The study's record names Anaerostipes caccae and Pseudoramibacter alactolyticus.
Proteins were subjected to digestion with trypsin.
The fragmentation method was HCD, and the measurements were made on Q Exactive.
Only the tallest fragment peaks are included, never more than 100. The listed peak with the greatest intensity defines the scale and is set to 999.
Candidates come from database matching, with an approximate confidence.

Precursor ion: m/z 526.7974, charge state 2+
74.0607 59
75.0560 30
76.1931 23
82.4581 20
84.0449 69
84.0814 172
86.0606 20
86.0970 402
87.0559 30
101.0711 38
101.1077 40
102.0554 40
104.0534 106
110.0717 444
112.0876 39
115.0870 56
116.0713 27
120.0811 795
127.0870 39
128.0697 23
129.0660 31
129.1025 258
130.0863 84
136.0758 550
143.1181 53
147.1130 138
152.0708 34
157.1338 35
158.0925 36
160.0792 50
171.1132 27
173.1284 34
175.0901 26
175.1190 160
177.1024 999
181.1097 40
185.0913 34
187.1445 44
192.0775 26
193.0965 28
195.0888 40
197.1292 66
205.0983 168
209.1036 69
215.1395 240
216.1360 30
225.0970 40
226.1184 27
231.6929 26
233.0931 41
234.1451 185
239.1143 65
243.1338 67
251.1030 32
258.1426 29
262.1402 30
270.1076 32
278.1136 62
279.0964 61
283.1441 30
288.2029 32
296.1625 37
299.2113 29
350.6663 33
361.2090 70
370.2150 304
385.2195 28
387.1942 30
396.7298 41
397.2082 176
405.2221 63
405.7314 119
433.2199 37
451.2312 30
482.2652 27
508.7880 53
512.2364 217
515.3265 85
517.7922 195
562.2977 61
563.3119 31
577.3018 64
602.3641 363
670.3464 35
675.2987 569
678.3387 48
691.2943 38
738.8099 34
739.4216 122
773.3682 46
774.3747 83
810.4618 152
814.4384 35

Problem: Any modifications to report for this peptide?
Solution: No, none to report.

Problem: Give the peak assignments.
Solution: 110.0717 -> immonium H, 86.0970 -> immonium L/I, 602.3641 -> y5, 370.2150 -> y6(2+), 215.1395 -> a2, 517.7922 -> precursor-18(2+), 175.1190 -> y1, 810.4618 -> y7, 739.4216 -> y6, 405.7314 -> y7(2+), 515.3265 -> y4, 361.2090 -> y6-18(2+), 84.0449 -> immonium E-18, 243.1338 -> b2, 396.7298 -> y7-18(2+), 102.0554 -> a1, 112.0876 -> immonium R-17, 433.2199 -> b4-18, 296.1625 -> b3-18, 158.0925 -> y1-17, 288.2029 -> y2, 87.0559 -> immonium N, 451.2312 -> b4, 385.2195 -> y3-17, 226.1184 -> b4(2+)

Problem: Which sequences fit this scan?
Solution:
#1 ELAHSINLR: 0.99

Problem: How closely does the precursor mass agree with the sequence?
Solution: The calculated value is m/z 526.7960, and the resulting error is +2.7 ppm.

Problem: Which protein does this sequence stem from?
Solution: Ribosome-binding factor A (rbfA, B0MD23, Anaerostipes caccae), residues 80 to 88.

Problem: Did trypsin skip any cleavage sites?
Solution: The peptide contains none.